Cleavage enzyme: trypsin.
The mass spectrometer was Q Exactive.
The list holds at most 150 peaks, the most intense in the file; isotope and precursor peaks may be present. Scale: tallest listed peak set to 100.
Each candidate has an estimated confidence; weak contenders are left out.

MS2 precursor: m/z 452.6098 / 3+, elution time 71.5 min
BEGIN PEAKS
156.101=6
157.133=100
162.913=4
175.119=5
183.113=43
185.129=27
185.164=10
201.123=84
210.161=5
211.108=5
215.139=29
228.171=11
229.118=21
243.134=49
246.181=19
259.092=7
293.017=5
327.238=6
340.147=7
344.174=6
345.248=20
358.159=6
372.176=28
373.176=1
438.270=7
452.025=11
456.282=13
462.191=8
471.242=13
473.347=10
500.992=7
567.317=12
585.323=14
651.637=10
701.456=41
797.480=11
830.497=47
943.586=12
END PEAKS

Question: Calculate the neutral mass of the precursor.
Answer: M = (m/z − 1.00728) × 3 = 1354.808 Da.

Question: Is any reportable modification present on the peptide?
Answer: No modification to report.

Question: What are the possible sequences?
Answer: ALEVLEEVKVVK
Reliability: high

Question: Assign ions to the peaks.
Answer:
  157.133 a2
  185.129 b2
  228.171 y2-H2O
  246.181 y2
  327.238 y3-H2O
  345.248 y3
  358.159 internal EEV
  372.176 internal LEE
  373.176 internal LEE iso1
  456.282 internal EVKV
  471.242 internal EVLE
  473.347 y4
  701.456 y6
  830.497 y7
  943.586 y8